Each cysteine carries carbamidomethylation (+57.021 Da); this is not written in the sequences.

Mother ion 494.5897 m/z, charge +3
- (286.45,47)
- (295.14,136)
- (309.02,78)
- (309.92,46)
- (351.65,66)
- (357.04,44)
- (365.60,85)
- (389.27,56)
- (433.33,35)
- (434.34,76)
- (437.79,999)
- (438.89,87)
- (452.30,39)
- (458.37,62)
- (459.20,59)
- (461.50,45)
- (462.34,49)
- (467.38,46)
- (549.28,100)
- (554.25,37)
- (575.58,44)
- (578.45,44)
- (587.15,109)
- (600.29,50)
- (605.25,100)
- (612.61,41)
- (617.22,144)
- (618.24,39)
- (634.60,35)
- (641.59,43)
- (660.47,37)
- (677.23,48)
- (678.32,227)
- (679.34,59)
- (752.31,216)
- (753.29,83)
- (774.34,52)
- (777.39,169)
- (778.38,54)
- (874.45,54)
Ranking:
- AR[+10.0083]QNHLFEQYR[+10.0083] - low
Annotation:
ion	m/z
b6++	365.60
y4-H2O	587.15
y4	605.25
b5	617.22
b5 isotope	618.24
y5	752.31
y5 isotope	753.29

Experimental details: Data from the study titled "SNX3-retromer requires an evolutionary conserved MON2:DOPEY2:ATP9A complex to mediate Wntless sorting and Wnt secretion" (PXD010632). The biological source of the sample is Homo sapiens. Enzyme: trypsin. Instrument and fragmentation method: LTQ Orbitrap Velos, CID. Fragment m/z values are accurate only to about 0.5.